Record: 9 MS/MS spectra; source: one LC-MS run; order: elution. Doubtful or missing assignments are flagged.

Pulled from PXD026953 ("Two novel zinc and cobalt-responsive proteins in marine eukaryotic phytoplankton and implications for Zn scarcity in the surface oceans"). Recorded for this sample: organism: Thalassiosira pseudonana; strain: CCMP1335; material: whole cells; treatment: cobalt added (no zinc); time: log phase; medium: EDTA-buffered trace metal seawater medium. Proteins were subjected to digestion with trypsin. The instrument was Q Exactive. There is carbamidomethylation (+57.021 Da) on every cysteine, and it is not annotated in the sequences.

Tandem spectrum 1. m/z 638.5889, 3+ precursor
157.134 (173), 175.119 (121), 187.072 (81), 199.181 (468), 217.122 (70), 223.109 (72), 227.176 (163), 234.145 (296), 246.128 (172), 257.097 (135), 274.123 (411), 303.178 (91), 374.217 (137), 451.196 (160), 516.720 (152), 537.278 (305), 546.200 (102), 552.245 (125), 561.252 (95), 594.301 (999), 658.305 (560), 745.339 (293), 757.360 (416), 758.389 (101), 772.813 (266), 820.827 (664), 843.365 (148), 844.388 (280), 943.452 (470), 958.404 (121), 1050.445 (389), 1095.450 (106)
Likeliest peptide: LCPSNSCHDGFSTGCSK
ID confidence: 90%
Other possibilities: none
Modified residues: only the fixed ones; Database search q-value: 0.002; From protein: Uncharacterized protein (THAPSDRAFT_268958, B8C3T7); Protein positions: 117-133
Peak assignments:
820.827,y15 2+
274.123,b2
234.145,y2
246.128,a2
451.196,y4
843.365,y8
552.245,y5
958.404,y9
1095.450,y10
546.200,internal PSNSC
217.122,y2-NH3
Another precursor seems to contribute: LTHSNTGEDDSYGYAQR/3 at m/z 638.61, with y1 175.119, y2 303.178, y3 374.217, y4 537.278, y5 594.301, y6 757.360

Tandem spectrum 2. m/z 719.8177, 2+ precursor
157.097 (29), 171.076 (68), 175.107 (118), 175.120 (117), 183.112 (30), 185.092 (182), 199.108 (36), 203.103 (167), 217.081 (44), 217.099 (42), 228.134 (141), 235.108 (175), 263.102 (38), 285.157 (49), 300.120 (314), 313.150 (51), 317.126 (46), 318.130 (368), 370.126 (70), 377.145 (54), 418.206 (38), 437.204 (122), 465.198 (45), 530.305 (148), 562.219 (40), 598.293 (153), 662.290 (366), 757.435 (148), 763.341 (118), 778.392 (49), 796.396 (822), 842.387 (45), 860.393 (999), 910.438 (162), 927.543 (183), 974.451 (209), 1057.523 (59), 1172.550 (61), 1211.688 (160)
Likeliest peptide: TTDFNPTPM(ox)NER
ID confidence: 99%
Other possibilities: none
Modified residues: oxidation on M9; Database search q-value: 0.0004; From protein: Membrane insertase YidC/Oxa/ALB C-terminal domain-containing protein (THAPSDRAFT_22546, B8C1R9); Protein positions: 376-387
Peak assignments:
860.393,y7
796.396,y7-CH4SO
318.130,b3
662.290,y5
300.120,b3-H2O
185.092,b2-H2O
235.108,internal DF-CO
203.103,b2
910.438,y8-CH4SO
598.293,y5-CH4SO
437.204,a4
175.107,a2
763.341,y6
175.120,y1
377.145,internal DFN
313.150,internal NPT
842.387,y7-H2O
465.198,b4
217.081,internal TD
562.219,b5-NH3
263.102,internal DF
418.206,y3
199.108,internal PT

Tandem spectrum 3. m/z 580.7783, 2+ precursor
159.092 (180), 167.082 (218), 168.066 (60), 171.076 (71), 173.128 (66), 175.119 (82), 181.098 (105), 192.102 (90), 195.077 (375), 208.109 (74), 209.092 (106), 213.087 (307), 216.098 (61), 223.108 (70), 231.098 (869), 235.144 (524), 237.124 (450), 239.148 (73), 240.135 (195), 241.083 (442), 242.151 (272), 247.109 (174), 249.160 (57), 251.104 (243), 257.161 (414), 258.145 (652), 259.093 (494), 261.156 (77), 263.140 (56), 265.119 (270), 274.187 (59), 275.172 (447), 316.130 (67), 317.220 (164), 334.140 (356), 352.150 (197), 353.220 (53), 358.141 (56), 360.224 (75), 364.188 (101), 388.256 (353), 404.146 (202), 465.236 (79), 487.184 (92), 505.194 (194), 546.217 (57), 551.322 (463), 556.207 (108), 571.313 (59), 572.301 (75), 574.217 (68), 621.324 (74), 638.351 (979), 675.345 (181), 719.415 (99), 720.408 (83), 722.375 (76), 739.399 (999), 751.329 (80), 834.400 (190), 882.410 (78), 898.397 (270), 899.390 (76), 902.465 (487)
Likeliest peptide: EEYTSYLQK
ID confidence: 99%
Other possibilities: none
Modified residues: none; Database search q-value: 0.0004; From protein: Arginine biosynthesis bifunctional protein ArgJ, mitochondrial (THAPSDRAFT_2779, B8BVB6); Protein positions: 64-72
Peak assignments:
739.399,y6
638.351,y5
231.098,a2
258.145,y2-NH3
259.093,b2
902.465,y7
551.322,y4
237.124,internal YT-CO
275.172,y2
241.083,b2-H2O
257.161,y2-H2O
334.140,internal YTS-H2O
388.256,y3
242.151,internal LQ
265.119,internal YT
251.104,internal SY
404.146,b3-H2O
352.150,internal YTS
505.194,b4-H2O
247.109,internal YT-H2O
364.188,internal SYL
465.236,internal TSYL
722.375,y6-NH3
621.324,y5-NH3
223.108,internal SY-CO

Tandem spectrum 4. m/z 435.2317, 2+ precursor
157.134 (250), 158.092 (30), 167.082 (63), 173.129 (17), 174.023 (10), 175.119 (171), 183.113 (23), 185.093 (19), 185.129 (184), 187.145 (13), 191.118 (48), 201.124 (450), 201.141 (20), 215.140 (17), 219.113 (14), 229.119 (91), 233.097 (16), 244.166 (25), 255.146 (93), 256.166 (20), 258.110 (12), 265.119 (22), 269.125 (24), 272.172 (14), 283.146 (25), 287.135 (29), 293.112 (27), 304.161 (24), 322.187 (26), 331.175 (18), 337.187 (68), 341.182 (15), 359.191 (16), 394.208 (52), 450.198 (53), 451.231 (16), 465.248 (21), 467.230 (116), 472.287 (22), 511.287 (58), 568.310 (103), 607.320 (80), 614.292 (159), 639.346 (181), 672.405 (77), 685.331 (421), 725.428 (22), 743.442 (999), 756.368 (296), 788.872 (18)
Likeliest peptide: LAAFYER
ID confidence: 99%
Other possibilities: none
Modified residues: none; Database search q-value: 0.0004
Peak assignments:
685.331,y5
756.368,y6
157.134,a2
185.129,b2
175.119,y1
614.292,y4
467.230,y3
450.198,y3-NH3
158.092,y1-NH3
287.135,y2-NH3
304.161,y2
256.166,b3

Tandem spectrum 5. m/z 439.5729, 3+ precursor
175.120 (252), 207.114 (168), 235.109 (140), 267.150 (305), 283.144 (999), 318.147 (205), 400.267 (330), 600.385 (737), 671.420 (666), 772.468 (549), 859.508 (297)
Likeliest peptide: YFFSTATVKPR
ID confidence: 99%
Other possibilities: none
Modified residues: none; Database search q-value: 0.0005
Peak assignments:
283.144,a2
600.385,y5
671.420,y6
772.468,y7
400.267,y3
859.508,y8
175.120,y1
207.114,internal FS-CO
235.109,internal FS

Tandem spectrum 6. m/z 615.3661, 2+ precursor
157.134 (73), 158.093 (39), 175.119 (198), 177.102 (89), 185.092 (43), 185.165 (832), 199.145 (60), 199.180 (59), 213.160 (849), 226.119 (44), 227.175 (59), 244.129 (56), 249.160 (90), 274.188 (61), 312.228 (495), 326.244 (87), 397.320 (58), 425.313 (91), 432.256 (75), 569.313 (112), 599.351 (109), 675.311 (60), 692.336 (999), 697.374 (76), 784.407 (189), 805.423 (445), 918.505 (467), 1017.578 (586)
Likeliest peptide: IVVILPSFGER
ID confidence: 70%
Other possibilities: IVVIIPSFGER 25%
Peak assignments (first sequence):
692.336,y6
213.160,b2
185.165,a2
1017.578,y9
312.228,b3
918.505,y8
805.423,y7
175.119,y1
425.313,b4
326.244,internal VIL
675.311,y6-NH3
199.145,internal VV
199.180,internal IL-CO
227.175,internal IL
397.320,a4
185.092,internal PS
158.093,y1-NH3

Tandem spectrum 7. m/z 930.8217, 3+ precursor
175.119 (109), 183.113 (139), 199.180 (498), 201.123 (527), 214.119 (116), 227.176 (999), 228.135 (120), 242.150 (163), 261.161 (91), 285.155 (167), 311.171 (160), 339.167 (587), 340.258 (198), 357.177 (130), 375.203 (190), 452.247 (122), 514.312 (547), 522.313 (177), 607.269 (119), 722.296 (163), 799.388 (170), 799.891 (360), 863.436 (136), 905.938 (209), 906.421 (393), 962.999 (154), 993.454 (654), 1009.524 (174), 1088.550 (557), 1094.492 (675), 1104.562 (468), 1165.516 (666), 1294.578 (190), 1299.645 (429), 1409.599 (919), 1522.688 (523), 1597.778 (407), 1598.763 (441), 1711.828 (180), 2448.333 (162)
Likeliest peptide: EVGALLGNIIVNPSNPNPQFSDPNKR
ID confidence: 90%
Other possibilities: none
Modified residues: none; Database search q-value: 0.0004; From protein: Carbamoyl-phosphate synthase (glutamine-hydrolyzing) (THAPSDRAFT_24248, B8C8T5); Protein positions: 150-175
Peak assignments:
339.167,b4-H2O
1088.550,y9
514.312,y4
201.123,a2
1104.562,y20 2+
1299.645,y11
1597.778,y14
905.938,y16 2+
1711.828,y15
799.388,y14 2+
285.155,internal LGN
242.150,internal GAL
311.171,internal VNP
863.436,y7
357.177,b4
452.247,b5-H2O
228.135,internal VGA
175.119,y1

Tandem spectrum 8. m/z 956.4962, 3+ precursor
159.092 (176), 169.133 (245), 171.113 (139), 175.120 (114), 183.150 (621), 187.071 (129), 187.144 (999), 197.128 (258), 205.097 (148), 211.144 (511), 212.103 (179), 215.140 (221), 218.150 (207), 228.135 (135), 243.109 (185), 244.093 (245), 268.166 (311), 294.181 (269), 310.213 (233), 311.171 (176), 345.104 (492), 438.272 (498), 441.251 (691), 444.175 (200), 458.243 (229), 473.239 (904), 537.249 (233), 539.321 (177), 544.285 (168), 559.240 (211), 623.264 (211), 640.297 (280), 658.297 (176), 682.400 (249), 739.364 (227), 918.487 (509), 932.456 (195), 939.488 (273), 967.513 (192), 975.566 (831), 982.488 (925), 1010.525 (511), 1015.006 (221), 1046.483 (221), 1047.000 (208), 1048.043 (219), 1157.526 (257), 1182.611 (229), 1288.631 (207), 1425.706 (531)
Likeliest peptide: TIDNDVVPIVQTFGADTAAEQGAIFFK
ID confidence: 90%
Other possibilities: none
Modified residues: none; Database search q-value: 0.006; From protein: Pyrophosphate--fructose 6-phosphate 1-phosphotransferase (PFK2, B8BZ41); Protein positions: 156-182
Peak assignments:
187.144,a2
441.251,y3
1425.706,y14
1010.525,y9
438.272,internal PIVQ
345.104,internal DND
640.297,b6-H2O
939.488,y8
294.181,y2
197.128,b2-H2O
682.400,y6
244.093,internal GAD
310.213,internal VPI
1182.611,y11
739.364,b7-H2O
215.140,b2
559.240,b5
444.175,internal DNDV
967.513,b9
539.321,internal PIVQT
658.297,b6

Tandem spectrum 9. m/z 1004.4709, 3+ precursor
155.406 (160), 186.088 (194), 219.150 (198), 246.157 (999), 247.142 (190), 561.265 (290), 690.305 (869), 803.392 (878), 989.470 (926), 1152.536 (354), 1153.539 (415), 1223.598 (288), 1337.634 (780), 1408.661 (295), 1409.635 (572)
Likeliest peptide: FVFQGVGM(ox)LFDGAFAAGQYWIEAEDAR
ID confidence: 90%
Other possibilities: none
Modified residues: oxidation on M8; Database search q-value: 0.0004; From protein: CobW C-terminal domain-containing protein (THAPSDRAFT_3054, B8BW41); Protein positions: 280-306
Peak assignments:
246.157,y2
989.470,y8
803.392,y7
690.305,y6
1153.539,y9 isotope
1152.536,y9
1408.661,y12
561.265,y5
219.150,a2
186.088,internal QG
247.142,b2